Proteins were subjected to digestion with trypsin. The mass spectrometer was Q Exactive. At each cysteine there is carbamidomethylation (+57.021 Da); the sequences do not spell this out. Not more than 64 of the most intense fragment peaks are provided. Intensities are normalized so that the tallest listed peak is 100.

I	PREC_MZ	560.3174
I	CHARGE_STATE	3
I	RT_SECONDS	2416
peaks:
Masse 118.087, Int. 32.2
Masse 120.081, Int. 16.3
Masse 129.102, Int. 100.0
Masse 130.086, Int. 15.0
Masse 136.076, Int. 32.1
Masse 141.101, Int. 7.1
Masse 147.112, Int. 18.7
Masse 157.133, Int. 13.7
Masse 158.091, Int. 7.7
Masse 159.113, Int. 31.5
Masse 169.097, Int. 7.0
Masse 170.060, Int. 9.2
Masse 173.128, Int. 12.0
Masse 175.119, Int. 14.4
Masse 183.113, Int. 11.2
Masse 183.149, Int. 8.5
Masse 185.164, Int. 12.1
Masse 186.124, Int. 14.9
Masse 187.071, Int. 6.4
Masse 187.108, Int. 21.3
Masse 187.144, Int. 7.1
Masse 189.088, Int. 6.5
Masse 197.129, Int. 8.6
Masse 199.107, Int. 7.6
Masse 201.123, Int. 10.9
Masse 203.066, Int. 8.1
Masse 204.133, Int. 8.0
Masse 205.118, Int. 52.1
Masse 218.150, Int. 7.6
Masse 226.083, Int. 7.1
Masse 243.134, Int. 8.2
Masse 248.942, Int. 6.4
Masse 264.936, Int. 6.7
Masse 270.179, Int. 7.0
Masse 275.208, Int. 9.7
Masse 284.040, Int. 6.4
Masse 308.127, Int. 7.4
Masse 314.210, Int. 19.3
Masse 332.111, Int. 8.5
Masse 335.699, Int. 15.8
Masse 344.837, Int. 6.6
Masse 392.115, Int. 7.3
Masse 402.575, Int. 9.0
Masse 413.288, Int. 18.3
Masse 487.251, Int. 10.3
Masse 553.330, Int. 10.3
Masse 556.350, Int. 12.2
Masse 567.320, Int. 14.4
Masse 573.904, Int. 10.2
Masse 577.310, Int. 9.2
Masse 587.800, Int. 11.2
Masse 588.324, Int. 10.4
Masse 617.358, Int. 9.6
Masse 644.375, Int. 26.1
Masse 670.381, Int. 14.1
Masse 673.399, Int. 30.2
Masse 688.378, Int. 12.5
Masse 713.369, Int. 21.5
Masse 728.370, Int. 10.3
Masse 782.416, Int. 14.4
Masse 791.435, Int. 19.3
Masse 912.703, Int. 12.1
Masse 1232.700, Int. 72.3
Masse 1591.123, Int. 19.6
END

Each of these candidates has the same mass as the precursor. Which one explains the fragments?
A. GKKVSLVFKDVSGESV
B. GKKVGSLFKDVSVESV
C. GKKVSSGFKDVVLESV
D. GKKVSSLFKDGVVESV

C, which is GKKVSSGFKDVVLESV.

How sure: confident, 99%
Fragment matches:
mz,ion
118.087,y1+
120.081,imm. F
169.097,b2-NH3+
186.124,b2+
187.108,y2-H2O+
205.118,y2+
413.288,b4+
567.320,b11++
644.375,b7+
673.399,b13++
791.435,b8+
1232.700,b12+